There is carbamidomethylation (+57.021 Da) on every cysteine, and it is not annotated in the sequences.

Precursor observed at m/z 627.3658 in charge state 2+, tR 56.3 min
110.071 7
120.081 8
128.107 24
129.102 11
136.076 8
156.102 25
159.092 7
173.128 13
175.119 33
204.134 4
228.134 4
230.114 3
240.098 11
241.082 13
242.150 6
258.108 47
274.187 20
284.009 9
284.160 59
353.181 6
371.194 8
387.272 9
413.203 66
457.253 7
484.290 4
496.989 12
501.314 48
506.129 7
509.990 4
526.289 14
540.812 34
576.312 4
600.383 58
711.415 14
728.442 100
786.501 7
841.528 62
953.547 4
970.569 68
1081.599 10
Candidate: [Acetyl]-LQELQVNLVR
Reliability: confident, 99%
Modifications: acetylation on the N-terminus
Monoisotopic mass: 1252.7139 Da
Mass error: +2.5 ppm
Share of listed intensity explained: 86%
Protein match: Histidine ammonia-lyase (HAL, P42357)
Protein positions: 183-192
Species: Homo sapiens
Measured neutral mass: 1252.717 Da
Order not fixed by the main ion series: none
Peak labels:
- a1, 128.11
- b1, 156.10
- y1, 175.12
- int QV, 228.13
- int QE-CO, 230.11
- int QE-H2O, 240.10
- int LQ, 242.15
- int QE, 258.11
- y2, 274.19
- b2, 284.16
- int QEL-H2O, 353.18
- int QEL, 371.19
- y3, 387.27
- b3, 413.20
- y4-NH3, 484.29
- y4, 501.31
- b4, 526.29
- y9-H2O++, 540.81
- y5, 600.38
- y6-NH3, 711.42
- y6, 728.44
- y7, 841.53
- y8-NH3, 953.55
- y8, 970.57
- y9-NH3, 1081.60

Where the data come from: The biological material was derived from Homo sapiens. Digestion was done with trypsin. The technique used to fragment the peptides was HCD.